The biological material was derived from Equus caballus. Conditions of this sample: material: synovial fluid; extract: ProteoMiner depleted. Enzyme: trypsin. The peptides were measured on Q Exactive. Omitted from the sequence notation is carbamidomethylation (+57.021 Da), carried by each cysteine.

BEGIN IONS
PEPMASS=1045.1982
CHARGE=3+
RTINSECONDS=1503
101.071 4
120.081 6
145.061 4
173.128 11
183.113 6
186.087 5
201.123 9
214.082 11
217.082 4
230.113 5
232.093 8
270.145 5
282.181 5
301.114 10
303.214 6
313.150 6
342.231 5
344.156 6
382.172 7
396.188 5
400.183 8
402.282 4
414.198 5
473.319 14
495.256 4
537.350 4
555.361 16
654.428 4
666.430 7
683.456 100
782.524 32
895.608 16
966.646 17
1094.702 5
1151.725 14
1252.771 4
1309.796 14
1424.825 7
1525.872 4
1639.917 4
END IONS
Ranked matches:
#1 LSSGSVSETQNFEQNTDGTGQAIVPIAVRK - 0.99
Elemental formula: C132H217N39O49
Error: +1.3 ppm
Taxon: Equus caballus
Residues whose order the peaks leave open: L1-S2, S3-Q14, P25-I26, R29-K30
Assignments: 101.071 [immonium Q]; 120.081 [immonium F]; 145.061 [internal-SG]; 173.128 [a2]; 183.113 [b2-H2O]; 186.087 [internal-GQ]; 201.123 [b2]; 214.082 [internal-SSG-H2O]; 217.082 [internal-SE]; 230.113 [internal-TQ]; 232.093 [internal-SSG]; 270.145 [b3-H2O]; 282.181 [internal-PIA]; 303.214 [y2]; 342.231 [y6(2+)]; 344.156 [internal-TQN]; 402.282 [y3]; 414.198 [b5-H2O]; 473.319 [y4]; 537.350 [internal-PIAVR]; 666.430 [y6-NH3]; 683.456 [y6]; 782.524 [y7]; 895.608 [y8]; 966.646 [y9]; 1094.702 [y10]; 1151.725 [y11]; 1252.771 [y12]; 1309.796 [y13]; 1424.825 [y14]; 1525.872 [y15]; 1639.917 [y16]